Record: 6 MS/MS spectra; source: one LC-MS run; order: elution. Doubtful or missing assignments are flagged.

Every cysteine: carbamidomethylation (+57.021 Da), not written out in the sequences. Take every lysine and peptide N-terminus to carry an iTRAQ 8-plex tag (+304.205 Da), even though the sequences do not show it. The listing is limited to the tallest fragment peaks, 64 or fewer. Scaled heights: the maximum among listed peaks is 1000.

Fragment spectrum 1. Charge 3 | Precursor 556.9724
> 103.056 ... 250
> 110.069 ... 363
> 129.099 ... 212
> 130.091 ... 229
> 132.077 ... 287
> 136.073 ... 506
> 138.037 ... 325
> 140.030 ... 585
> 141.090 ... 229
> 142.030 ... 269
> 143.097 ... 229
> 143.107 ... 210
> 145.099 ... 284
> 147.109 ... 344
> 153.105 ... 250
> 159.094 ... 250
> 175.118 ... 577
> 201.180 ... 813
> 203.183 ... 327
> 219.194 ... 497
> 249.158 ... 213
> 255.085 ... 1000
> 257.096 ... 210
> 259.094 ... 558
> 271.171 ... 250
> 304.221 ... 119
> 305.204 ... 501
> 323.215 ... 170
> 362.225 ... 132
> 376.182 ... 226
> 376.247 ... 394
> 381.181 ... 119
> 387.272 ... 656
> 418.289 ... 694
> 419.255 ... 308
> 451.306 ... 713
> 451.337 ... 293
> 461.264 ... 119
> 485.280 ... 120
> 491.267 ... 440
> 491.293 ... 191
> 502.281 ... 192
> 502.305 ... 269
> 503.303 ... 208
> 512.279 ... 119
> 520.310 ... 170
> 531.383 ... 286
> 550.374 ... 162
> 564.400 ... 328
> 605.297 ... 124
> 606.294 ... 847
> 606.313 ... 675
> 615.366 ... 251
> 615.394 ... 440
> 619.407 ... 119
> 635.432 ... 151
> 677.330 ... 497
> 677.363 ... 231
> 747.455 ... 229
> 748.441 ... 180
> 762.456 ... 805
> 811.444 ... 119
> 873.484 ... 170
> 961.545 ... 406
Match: ADDATQFLDVIR as its M+1 isotope (99%)
Fragment matches: y1 (175.12), y3 (387.27), y4 (502.31), y5 (615.39), y6 (762.46), b1 (376.25), b2 (491.27), b3 (606.31), b4 (677.33), y4-NH3 (485.28), y7-NH3 (873.48)

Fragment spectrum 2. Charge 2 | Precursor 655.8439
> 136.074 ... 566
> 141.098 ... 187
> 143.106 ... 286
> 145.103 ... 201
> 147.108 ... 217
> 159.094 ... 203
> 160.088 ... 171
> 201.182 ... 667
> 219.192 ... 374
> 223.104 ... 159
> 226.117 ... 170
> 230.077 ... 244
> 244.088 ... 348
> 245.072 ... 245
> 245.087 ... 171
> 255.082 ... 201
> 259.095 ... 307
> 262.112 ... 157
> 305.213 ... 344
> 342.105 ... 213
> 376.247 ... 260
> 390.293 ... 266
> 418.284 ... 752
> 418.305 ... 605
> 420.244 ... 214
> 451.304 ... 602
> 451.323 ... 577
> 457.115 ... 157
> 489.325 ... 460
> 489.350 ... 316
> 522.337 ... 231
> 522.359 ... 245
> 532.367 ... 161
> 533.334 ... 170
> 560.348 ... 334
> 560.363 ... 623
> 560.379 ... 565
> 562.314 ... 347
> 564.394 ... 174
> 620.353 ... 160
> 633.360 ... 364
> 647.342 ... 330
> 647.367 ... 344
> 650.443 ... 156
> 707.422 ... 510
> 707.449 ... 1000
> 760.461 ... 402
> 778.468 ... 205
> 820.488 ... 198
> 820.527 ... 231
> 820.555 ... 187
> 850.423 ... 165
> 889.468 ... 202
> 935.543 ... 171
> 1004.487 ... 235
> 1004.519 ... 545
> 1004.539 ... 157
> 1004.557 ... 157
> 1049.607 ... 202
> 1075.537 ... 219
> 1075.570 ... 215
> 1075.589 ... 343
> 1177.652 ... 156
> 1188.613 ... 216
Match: IAAFIN[Deamidated]NQD (95%)
Fragment matches: b1 (418.31), b2 (489.33), b3 (560.36), b4 (707.45), b5 (820.53), b6 (935.54), b7 (1049.61), b8 (1177.65), y2-H2O (244.09), y2-NH3 (245.07), a3 (532.37), prec-NH3++ (647.34), cleaved tag (305.21)

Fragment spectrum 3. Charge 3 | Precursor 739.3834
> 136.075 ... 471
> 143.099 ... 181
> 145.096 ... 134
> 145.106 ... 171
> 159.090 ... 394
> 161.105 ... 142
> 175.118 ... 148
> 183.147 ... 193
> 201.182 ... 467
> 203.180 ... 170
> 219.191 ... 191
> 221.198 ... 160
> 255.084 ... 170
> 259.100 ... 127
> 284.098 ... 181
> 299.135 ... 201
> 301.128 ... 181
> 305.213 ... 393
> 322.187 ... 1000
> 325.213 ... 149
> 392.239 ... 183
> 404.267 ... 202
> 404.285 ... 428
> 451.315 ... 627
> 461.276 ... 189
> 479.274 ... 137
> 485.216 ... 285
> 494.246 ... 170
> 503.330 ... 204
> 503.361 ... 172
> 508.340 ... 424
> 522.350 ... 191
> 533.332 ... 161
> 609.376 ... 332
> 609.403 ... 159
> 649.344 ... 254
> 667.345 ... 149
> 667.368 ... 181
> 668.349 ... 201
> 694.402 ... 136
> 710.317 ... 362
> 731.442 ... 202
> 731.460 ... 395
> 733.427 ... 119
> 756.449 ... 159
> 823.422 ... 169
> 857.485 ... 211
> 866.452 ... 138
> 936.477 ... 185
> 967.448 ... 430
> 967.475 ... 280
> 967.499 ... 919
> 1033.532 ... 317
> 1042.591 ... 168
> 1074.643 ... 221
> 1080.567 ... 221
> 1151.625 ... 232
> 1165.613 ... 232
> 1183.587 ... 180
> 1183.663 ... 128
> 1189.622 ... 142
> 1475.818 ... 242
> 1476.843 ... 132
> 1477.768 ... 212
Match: VVLDYSSDPLITDGN[Deamidated]FR (75%)
Fragment matches: y1 (175.12), y2 (322.19), y6 (710.32), y8 (936.48), y9 (1033.53), b1 (404.29), b4 (731.46), b8-H2O (1165.61), immonium Y (136.08), cleaved tag (305.21)

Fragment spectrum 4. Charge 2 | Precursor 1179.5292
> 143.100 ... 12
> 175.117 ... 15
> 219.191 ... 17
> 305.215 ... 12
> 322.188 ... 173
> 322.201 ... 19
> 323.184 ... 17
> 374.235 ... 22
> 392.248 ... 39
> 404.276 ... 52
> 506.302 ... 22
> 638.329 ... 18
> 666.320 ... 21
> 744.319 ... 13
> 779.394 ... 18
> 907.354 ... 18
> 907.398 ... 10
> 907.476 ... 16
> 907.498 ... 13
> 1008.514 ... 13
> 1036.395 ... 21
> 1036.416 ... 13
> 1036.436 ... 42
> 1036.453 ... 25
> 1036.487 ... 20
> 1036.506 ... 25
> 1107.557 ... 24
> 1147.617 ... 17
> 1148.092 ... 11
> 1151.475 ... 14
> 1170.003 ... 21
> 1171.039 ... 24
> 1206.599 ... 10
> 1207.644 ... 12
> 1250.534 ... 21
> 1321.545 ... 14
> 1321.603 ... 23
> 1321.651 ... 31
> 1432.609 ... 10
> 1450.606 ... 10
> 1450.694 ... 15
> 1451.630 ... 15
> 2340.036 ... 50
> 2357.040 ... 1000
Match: SNCIQEAVDEYCFDFR as its M+1 isotope (99%)
Fragment matches: y1 (175.12), y2 (322.19), y5 (744.32), y7 (1036.42), y9 (1250.53), y10 (1321.55), y11 (1450.61), b1 (392.25), b3 (666.32), b4 (779.39), b5 (907.48), b6 (1036.51), b7 (1107.56), b8 (1206.60), b9 (1321.65), b10 (1450.69), y11-H2O (1432.61), a3 (638.33), a6 (1008.51), prec-H2O++ (1170.00), cleaved tag (305.22)

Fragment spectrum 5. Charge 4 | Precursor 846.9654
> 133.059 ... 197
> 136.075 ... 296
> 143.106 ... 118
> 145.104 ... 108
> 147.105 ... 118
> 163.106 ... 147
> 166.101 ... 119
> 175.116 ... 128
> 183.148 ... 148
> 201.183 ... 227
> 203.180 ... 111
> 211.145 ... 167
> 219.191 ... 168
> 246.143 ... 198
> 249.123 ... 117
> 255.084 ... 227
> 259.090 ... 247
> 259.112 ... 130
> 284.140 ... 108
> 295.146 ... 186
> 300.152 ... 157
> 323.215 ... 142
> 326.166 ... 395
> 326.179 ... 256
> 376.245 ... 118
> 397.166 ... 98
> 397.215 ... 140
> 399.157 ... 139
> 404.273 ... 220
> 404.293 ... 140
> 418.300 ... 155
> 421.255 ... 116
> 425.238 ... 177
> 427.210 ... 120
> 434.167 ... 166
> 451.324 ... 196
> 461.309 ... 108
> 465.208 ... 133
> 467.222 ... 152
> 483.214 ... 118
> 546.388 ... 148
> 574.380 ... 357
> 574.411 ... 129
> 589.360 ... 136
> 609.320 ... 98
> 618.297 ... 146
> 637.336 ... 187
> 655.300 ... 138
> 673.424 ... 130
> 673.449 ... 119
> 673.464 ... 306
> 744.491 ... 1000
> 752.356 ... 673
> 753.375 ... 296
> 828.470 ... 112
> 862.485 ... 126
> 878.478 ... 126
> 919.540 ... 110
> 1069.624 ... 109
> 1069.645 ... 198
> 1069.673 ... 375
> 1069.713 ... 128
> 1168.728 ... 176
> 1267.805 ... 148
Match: VGLVAPIDVVVPPGNTGLDPSQTSFFQVLN (90%)
Fragment matches: y1 (133.06), y2 (246.14), b1 (404.27), b2 (461.31), b3 (574.38), b4 (673.45), b5 (744.49), b8 (1069.65), b9 (1168.73), b10 (1267.81), a3 (546.39), internal PID (326.17), internal PIDV (425.24), internal PPGNT (467.22)

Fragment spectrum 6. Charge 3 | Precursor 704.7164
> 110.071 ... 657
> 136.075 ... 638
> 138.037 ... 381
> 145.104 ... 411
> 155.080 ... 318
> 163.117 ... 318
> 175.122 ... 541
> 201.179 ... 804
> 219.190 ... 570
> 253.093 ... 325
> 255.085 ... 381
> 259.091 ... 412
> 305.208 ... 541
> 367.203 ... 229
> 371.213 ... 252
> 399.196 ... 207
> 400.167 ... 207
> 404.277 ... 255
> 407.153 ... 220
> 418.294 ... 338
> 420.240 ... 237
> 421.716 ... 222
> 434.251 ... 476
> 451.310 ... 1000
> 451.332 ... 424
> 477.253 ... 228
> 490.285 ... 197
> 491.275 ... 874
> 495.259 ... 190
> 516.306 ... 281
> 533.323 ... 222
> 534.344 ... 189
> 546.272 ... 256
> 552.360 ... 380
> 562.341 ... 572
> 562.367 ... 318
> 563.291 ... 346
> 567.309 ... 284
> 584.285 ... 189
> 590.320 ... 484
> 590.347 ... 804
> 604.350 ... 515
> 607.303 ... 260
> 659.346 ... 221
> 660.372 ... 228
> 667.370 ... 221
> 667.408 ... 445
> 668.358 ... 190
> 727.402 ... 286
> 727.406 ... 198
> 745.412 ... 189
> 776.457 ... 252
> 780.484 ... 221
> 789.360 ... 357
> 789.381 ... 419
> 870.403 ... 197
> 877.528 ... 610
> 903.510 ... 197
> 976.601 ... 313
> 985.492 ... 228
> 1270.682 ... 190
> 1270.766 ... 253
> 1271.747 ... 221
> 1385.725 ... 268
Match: EGVHN[Deamidated]FFVTFIEVLR (98%)
Fragment matches: y1 (175.12), y4 (516.31), y6 (776.46), y7 (877.53), y8 (976.60), y11 (1385.73), b1 (434.25), b2 (491.28), b3 (590.35), b4 (727.41), b5++ (421.72), b6++ (495.26), a3 (562.34), immonium H (110.07)

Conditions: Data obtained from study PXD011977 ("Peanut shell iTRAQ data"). The sample was taken from Arachis hypogaea. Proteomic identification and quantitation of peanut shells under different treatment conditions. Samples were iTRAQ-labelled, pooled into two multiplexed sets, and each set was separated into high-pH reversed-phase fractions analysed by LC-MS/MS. Sample details: run type: fraction series; material: shell; extract: high-pH reversed-phase peptide fraction; itraq channels: mixed treatment conditions. Peptides were produced with trypsin as the protease. For these measurements the instrument was TripleTOF 5600.